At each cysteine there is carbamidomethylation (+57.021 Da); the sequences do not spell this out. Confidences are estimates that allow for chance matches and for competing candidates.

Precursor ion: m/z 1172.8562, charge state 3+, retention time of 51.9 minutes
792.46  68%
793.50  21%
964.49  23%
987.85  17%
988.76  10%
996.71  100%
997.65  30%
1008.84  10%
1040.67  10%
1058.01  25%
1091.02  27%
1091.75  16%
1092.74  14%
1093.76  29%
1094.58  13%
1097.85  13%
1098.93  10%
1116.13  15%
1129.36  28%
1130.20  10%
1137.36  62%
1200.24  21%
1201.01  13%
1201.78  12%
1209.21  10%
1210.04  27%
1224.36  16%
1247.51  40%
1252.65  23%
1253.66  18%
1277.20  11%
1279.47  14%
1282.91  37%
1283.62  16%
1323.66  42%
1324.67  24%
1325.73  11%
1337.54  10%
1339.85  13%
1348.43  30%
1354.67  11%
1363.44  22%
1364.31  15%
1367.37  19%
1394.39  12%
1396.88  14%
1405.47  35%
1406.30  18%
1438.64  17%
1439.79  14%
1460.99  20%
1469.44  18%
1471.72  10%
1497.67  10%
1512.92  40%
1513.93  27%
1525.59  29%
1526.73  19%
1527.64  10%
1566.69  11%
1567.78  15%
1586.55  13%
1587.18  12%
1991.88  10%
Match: MDVFSQNMFCAGHPSLKQDACQGDSGGVFAVR (99%)
PTMs: only the fixed ones | Formula: C148H226N44O48S4 | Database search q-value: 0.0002 | Organism: Homo sapiens | Observed mass: 3515.547 Da | Order not fixed by the main ion series: M1-D2, V3-F4, C10-A11, G12-H13, P14-K17, C21-Q22, G23-D24, S25-R32
Fragment matches: y8 (792.46), y10 (964.49), y12 (1252.65), y13 (1323.66), y14 (1438.64), y15 (1566.69), y19 (1991.88), y19^2 (996.71), y21^2 (1093.76), y23^2 (1209.21), y24^2 (1282.91), y25^2 (1348.43), y26^2 (1405.47), y27^2 (1469.44), y28^2 (1512.92), y30^3 (1091.02), b13 (1525.59), b22^2 (1277.20), b24^2 (1363.44), y23-H2O^2 (1200.24), a13 (1497.67), y22^2 or y31^3 (1129.36), y29^2 or b29^2 (1586.55), y8 isotope (793.50), y12 isotope (1253.66), y13 isotope (1324.67), y14 isotope (1439.79), b13 isotope (1526.73)

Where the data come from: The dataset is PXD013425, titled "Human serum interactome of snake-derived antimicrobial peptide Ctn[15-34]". Organism(s): Homo sapiens. The peptides result from digestion with trypsin. Acquired on LTQ Orbitrap Velos with CID. Fragment tolerance: 0.5 m/z.